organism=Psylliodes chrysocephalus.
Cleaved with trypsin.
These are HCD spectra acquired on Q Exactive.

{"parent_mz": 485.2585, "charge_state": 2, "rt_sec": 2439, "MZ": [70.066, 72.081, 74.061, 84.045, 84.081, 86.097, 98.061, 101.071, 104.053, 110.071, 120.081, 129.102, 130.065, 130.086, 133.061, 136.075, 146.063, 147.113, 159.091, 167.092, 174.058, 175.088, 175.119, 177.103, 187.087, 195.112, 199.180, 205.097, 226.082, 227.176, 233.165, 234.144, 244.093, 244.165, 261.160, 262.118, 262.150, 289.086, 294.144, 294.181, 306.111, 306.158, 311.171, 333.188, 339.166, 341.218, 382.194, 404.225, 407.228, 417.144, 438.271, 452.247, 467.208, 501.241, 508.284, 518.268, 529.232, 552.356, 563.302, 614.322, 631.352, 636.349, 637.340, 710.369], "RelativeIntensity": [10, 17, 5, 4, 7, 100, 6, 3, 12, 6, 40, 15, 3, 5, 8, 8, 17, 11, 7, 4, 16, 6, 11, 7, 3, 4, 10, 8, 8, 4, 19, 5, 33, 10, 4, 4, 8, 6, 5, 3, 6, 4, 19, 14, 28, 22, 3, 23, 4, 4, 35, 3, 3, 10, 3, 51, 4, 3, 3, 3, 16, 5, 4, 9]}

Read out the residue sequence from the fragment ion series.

Charge 2+ and m/z 485.2585 put the neutral mass of the precursor at 968.502 Da.

Reading the y ions from the C-terminus, with water plus a proton (19.018) as the start:
y1 175.119: +156.101 = R
y2 262.150: +87.031 = S
y3 333.188: +71.038 = A
y4 404.225: +71.037 = A
y5 518.268: +114.043 = N
y6 631.352: +113.084 = L/I
What is left from the last y ion to MH+: 338.16 = a gap of unknown composition

Here is the b series, read from the N-terminus and starting from a proton (1.007):
b 226.082: +225.075 = a gap of unknown composition
b 339.166: +113.084 = L/I
b 452.247: +113.081 = L/I

Combined: [225.075]LLNAASR. These steps give only the mass of each gap. Read L as L or I.

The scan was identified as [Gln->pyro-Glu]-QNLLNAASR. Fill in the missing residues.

225.075: [Gln->pyro-Glu]-QN, 225.075 by calculation
The peptide's calculated mass is 968.504 Da.

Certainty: very high
Fragment annotation: 86.097 (immonium L/I); 518.268 (y5); 339.166 (b3); 404.225 (y4); 341.218 (NLL internal); 311.171 (a3); 631.352 (y6); 333.188 (y3); 175.119 (y1); 199.180 (LL-CO internal); 501.241 (y5-NH3); 262.150 (y2); 226.082 (b2); 227.176 (LL internal); 84.045 (a1); 101.071 (immonium Q); 452.247 (b4); 614.322 (y6-NH3)